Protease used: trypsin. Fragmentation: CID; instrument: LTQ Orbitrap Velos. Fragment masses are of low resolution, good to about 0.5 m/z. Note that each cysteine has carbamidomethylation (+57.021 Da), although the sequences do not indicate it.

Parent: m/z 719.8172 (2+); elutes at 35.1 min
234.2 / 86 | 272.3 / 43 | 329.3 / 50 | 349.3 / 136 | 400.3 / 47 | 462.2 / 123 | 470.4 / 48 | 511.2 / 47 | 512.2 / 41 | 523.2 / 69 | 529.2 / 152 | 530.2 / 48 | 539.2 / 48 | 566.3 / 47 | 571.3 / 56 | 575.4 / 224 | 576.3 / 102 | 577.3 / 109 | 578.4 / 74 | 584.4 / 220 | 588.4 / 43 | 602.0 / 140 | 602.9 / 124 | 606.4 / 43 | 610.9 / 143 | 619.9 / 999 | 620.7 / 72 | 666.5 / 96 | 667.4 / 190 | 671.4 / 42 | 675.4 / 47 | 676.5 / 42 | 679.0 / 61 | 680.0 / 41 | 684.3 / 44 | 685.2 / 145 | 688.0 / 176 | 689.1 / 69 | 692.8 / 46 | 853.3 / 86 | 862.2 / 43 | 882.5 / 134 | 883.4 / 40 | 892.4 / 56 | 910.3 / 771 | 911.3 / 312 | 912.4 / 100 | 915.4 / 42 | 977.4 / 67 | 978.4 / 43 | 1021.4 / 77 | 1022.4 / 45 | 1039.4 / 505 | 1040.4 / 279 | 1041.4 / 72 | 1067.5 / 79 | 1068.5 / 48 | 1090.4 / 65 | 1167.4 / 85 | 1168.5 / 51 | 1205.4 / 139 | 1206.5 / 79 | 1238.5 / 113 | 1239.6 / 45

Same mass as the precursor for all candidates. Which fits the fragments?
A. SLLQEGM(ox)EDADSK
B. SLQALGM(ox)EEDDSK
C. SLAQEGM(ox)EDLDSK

The answer is SLAQEGM(ox)EDLDSK, option C. Number of matched b and y ions: 8 for A, 10 for B and 19 for C.

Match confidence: 99%
Peaks accounted for:
| m/z | ion |
|---|---|
| 234.2 | y2 |
| 349.3 | y3 |
| 462.2 | y4 |
| 577.3 | y5 |
| 853.3 | y7 |
| 910.3 | y8 |
| 1039.4 | y9 |
| 1167.4 | y10 |
| 584.4 | y10++ |
| 1238.5 | y11 |
| 619.9 | y11++ |
| 400.3 | b4 |
| 529.2 | b5 |
| 862.2 | b8 |
| 977.4 | b9 |
| 1090.4 | b10 |
| 1205.4 | b11 |
| 892.4 | y8-H2O |
| 1021.4 | y9-H2O |
| 575.4 | y10-H2O++ |
| 610.9 | y11-H2O++ |
| 667.4 | y12-H2O++ |
| 511.2 | b5-H2O |
| 530.2 | b5 isotope |
| 911.3 | y8 isotope |
| 978.4 | b9 isotope |
| 1040.4 | y9 isotope |
| 1168.5 | y10 isotope |
| 1206.5 | b11 isotope |
| 1239.6 | y11 isotope |